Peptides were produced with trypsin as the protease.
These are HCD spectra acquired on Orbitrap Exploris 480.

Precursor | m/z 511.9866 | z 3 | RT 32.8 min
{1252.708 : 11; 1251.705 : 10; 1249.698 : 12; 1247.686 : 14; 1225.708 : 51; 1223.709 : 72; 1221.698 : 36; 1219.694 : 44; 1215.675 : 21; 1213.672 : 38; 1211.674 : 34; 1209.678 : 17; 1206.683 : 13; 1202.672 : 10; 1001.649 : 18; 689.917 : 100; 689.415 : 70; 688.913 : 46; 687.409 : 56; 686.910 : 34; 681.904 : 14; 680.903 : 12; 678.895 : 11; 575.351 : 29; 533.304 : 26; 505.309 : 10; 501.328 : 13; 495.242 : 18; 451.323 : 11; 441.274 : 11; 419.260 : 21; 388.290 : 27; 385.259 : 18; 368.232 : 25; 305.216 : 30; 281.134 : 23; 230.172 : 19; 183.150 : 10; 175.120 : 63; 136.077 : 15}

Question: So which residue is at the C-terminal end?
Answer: That is arginine (R).

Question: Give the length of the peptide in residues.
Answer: It contains 8 residues.

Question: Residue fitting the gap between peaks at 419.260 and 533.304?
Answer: The peaks are 114.044 apart, matching asparagine (N) with residue mass 114.043.

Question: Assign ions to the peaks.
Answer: y1 +R 175.120 | y3 +PL 385.259 | y6 +PSK[TMTpro] 1001.649 | y6++ 501.328 | b1 +[TMTpro]-N 419.260 | b2 +N 533.304 | b5++ +PSK[TMTpro] 575.351 | y3-NH3 368.232 | a2 505.309 | intact tag 305.216

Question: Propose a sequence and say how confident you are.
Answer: {"[TMTpro]-NNPSK[TMTpro]PLR": "98%"}